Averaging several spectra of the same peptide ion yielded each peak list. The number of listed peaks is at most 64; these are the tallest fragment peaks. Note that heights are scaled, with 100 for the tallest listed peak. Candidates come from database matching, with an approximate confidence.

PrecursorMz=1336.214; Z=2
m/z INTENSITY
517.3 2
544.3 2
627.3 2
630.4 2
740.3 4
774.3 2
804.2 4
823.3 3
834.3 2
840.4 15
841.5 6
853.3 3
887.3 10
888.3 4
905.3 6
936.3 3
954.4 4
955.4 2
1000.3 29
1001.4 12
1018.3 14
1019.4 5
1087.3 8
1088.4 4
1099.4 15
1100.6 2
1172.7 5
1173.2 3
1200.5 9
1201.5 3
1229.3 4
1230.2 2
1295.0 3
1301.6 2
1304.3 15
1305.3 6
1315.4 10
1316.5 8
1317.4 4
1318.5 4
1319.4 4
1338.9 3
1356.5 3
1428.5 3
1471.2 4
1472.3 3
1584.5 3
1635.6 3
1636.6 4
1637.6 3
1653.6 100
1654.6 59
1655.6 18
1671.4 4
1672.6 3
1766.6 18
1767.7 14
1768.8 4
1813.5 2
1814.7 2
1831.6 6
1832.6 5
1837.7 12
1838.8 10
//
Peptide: LTLM(ox)PVYALPQLDLSC(cam)PLLQQNK
Certainty: almost certain
Elemental formula: C120H199N29O35S2
Calculated monoisotopic mass: 2670.4125 Da
Intensity explained: 74%
Cleavages seen: 9 of 22
Organism: Rattus norvegicus
Residues whose order the peaks leave open: L1-M4, P5-Y7, P10-Q11, S15-C16, P17-K23
Annotated peaks:
823.3	y7-17
834.3	b7
840.4	y7
841.5	y7 13C
887.3	b8-18
888.3	b8-18 13C
905.3	b8
1000.3	y8 or b9-18
1018.3	b9
1019.4	b9 13C
1087.3	y9
1088.4	y9 13C
1099.4	y19^2
1200.5	y10
1201.5	y10 13C
1315.4	y11
1316.5	y11 13C
1356.5	b12
1428.5	y12
1584.5	b14
1635.6	y14-18
1636.6	y14-17
1637.6	y14-17 13C
1653.6	y14
1654.6	y14 13C
1766.6	y15
1767.7	y15 13C
1831.6	b16
1832.6	b16 13C
1837.7	y16
1838.8	y16 13C

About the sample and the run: Taxon: Rattus norvegicus. Which fragmentation method? CID. Fragment masses are of low resolution, good to about 0.5 m/z.